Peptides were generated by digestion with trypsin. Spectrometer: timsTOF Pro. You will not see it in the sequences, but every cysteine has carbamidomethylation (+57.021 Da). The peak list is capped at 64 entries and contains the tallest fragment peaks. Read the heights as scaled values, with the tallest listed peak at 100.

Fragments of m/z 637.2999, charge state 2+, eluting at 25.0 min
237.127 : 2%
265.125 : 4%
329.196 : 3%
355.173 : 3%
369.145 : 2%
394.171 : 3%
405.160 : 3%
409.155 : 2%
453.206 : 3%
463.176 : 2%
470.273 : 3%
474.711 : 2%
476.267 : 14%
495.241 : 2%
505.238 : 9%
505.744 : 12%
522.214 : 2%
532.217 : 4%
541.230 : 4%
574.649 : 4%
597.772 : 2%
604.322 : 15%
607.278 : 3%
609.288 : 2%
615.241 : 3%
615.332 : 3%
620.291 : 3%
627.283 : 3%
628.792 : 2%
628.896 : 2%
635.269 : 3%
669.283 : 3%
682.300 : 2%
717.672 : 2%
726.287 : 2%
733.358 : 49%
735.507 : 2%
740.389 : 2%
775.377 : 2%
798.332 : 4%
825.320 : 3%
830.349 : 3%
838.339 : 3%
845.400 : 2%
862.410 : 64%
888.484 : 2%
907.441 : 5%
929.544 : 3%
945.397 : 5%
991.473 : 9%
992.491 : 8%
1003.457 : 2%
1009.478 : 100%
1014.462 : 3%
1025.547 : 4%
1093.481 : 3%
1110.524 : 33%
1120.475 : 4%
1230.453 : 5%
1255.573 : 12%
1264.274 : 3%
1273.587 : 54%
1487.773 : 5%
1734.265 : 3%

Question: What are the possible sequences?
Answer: {"YTFEEQFGPR": 0.99}

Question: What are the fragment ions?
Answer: 1009.48 is y8, 862.41 is y7, 1273.59 is precursor, 733.36 is y6, 1110.52 is y9, 604.32 is y5, 476.27 is y4, 991.47 is y8-H2O, 505.24 is y8++, 945.40 is b7, 798.33 is b6, 541.23 is b4, 329.20 is y3, 394.17 is b3-H2O, 1093.48 is y9-NH3, 237.13 is a2, 628.79 is precursor-NH3++

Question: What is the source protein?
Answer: Dienelactone hydrolase domain-containing protein (L915_06390, W2LHN9), residues 93 to 102 (not unique: other genes encoding it, 1).

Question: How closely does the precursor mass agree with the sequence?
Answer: Computed m/z 637.2960, giving +6.1 ppm error.

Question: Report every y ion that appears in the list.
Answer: y3, y4, y5, y6, y7, y8 and y9.